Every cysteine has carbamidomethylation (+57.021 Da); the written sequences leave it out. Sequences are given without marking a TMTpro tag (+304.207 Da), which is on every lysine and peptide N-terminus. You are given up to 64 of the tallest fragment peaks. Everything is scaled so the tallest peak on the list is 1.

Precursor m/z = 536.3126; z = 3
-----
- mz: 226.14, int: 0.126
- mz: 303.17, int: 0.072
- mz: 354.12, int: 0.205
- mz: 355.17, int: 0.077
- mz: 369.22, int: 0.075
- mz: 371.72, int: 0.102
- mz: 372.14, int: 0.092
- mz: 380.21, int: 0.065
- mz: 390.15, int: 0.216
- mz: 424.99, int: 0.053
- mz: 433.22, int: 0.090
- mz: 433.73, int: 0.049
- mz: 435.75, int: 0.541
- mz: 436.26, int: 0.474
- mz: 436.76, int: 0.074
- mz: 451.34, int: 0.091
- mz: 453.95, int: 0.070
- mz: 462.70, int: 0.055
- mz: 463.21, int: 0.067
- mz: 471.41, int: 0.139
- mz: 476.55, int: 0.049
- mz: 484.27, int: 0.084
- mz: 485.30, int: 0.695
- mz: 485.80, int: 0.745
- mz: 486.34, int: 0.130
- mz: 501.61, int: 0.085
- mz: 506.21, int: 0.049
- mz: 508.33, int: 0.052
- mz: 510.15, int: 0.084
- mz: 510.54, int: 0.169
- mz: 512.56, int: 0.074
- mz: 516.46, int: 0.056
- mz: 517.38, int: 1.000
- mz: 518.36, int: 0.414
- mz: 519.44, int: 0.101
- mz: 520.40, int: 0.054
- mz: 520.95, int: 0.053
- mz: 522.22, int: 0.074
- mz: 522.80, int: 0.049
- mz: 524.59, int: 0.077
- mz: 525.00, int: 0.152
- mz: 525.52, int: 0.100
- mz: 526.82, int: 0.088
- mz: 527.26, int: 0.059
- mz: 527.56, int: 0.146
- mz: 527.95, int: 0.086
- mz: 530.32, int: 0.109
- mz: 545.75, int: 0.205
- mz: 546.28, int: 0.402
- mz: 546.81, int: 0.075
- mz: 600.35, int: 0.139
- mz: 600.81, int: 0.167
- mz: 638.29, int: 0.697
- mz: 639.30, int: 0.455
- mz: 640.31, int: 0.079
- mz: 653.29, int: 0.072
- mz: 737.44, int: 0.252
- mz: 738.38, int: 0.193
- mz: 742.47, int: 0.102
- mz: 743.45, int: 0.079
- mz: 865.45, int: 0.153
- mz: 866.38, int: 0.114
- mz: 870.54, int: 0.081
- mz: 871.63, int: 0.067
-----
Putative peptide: LVPQQVTFSQR
Reliability: 99%
Mods: only the fixed ones
Chemical formula: C66[13C]7H120N18[15N]2O20
Monoisotopic mass: 1605.9163 Da
Cleavages seen: 6 of 10
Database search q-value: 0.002
Protein match: Alkaline phosphatase (KY5_2288c, A0A291Q712)
Position in protein: 384-394
Organism: Streptomyces formicae
Labelled peaks: 303.17 y2, 390.15 y3, 638.29 y5, 737.44 y6, 369.22 y6(2+), 865.45 y7, 433.22 y7(2+), 546.28 y9(2+), 517.38 b2, 742.47 b4, 870.54 b5, 435.75 b5(2+), 485.80 b6(2+), 526.82 b7-18(2+), 600.35 b8-18(2+), 530.32 p-18(3+), 518.36 b2 iso1

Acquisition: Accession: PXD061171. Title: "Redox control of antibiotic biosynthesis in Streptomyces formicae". Source species: Streptomyces formicae. Sample conditions: material: whole-cell biomass; medium: SFM agar; time: 5 days growth. The digest was prepared with trypsin. Instrument used: Orbitrap Eclipse. Fragmentation used: CID. The fragment scans are low resolution (about ±0.5 m/z).